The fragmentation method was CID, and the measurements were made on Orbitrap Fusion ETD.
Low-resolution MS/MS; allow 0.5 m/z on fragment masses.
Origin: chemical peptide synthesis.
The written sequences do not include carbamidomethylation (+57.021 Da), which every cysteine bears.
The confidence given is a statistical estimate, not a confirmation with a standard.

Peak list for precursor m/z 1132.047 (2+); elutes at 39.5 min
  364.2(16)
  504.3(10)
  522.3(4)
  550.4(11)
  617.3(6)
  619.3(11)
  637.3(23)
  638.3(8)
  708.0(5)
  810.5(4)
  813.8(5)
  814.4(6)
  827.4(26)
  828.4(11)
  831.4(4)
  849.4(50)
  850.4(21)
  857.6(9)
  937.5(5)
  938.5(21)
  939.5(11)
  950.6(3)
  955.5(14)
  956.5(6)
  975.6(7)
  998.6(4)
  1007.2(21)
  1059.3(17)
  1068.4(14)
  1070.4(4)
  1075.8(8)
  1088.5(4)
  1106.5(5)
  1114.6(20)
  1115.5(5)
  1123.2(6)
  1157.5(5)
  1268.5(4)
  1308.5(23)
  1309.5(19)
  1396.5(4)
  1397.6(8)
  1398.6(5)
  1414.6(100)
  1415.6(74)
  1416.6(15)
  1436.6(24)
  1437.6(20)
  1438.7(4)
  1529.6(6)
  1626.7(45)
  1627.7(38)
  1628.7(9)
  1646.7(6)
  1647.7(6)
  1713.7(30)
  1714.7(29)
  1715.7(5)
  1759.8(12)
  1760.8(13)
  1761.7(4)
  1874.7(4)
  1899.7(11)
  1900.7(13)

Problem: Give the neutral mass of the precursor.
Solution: (m/z − 1.00728) × 2 = 2262.079 Da.

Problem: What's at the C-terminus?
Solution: Lysine [K].

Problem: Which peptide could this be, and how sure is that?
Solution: LHLWSPDPCSDQPLLNQDK
Confidence: almost certain

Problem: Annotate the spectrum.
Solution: b3 at 364.2, y4 at 504.3, a4 at 522.3, b4 at 550.4, y5 at 617.3, b5-H2O at 619.3, b5 at 637.3, b5 iso1 at 638.3, y12++ at 708.0, y7-NH3 at 810.5, y14++ at 813.8, y7 at 827.4, y7 iso1 at 828.4, b7-H2O at 831.4, b7 at 849.4, b7 iso1 at 850.4, y15++ at 857.6, y8-H2O at 937.5, y8-NH3 at 938.5, y8-NH3 iso1 at 939.5, y16++ at 950.6, y8 at 955.5, y8 iso1 at 956.5, y17++ at 1007.2, y9 at 1070.4, b9-H2O at 1088.5, b9 at 1106.5, precursor-H2O++ at 1123.2, y10 at 1157.5, b11 at 1308.5, b11 iso1 at 1309.5, y12-H2O at 1396.5, y12-NH3 at 1397.6, y12-NH3 iso1 at 1398.6, y12 at 1414.6, y12 iso1 at 1415.6, b12 at 1436.6, b12 iso1 at 1437.6, y13 at 1529.6, y14 at 1626.7, y14 iso1 at 1627.7, b14 at 1646.7, b14 iso1 at 1647.7, y15 at 1713.7, y15 iso1 at 1714.7, b15 at 1759.8, b15 iso1 at 1760.8, y16 at 1899.7, y16 iso1 at 1900.7

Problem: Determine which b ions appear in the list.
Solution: b3, b4, b5, b7, b9, b11, b12, b14 and b15.

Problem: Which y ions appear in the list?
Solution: y4, y5, y7, y8, y9, y10, y12, y13, y14, y15, y16 and y17.

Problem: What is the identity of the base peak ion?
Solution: For m/z 1414.6, the assignment is y12: the last 12 residues (PCSDQPLLNQDK), charge 1+.

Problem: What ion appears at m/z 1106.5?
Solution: For m/z 1106.5, the assignment is b9: the first 9 residues (LHLWSPDPC), charge 1+.